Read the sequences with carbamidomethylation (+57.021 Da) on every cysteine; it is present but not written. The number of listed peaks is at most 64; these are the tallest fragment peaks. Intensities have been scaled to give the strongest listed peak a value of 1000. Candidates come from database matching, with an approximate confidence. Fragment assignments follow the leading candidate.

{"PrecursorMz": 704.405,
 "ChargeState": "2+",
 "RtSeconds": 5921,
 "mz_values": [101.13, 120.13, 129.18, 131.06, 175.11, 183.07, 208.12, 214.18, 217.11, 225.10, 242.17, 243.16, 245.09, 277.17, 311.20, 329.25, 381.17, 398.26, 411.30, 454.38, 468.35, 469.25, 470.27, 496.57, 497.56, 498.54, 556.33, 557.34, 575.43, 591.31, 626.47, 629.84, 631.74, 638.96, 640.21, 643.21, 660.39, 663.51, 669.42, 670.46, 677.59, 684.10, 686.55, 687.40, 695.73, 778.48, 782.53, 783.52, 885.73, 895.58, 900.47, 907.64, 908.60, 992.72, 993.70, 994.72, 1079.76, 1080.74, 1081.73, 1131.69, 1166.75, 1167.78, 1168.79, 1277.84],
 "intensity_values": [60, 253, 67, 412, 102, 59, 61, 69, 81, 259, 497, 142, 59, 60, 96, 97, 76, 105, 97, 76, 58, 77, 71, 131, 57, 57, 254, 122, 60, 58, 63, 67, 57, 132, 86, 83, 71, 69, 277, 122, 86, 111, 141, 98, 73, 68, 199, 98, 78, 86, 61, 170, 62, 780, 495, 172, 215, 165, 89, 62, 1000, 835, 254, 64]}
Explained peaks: [(175.11, "y(1) +R"), (469.25, "y(3) +FF"), (556.33, "y(4) +S"), (669.42, "y(5) +L"), (782.53, "y(6) +L"), (895.58, "y(7) +L"), (992.72, "y(8) +P"), (1079.76, "y(9) +S"), (1166.75, "y(10) +S"), (242.17, "b(2) +LQ"), (329.25, "b(3) +S"), (626.47, "b(6) +SPL"), (1277.84, "y(11)-NH3"), (638.96, "y(11)-H2O++"), (225.10, "b(2)-NH3"), (311.20, "b(3)-H2O"), (398.26, "b(4)-H2O"), (214.18, "a(2)"), (120.13, "imm(F)"), (557.34, "y(4) isotope"), (670.46, "y(5) isotope"), (783.52, "y(6) isotope"), (993.70, "y(8) isotope"), (1080.74, "y(9) isotope"), (1167.78, "y(10) isotope")]
Putative IDs:
1. LQSSPLLLSFFR: 99%
Elemental formula: C67H106N16O17
Calculated monoisotopic mass: 1406.7922 Da
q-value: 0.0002
Protein match: Uncharacterized protein (TGME49_251890, S8EPF8)
Protein positions: 918-929
Taxon: Toxoplasma gondii
Measured neutral mass: 1406.795 Da

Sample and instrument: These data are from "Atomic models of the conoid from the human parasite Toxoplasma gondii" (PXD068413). The sample derives from Toxoplasma gondii. Isolated conoid preparation run on 12% Bis-Tris SDS-PAGE, lanes cut into three sections and pooled, in-gel trypsin digestion; 2 h gradient on C18 CSH nanocolumn, Orbitrap Eclipse OT-IT-HCD. Digest: trypsin. The instrument in this experiment was Orbitrap Eclipse. MS2 resolution: low (0.5 m/z tolerance).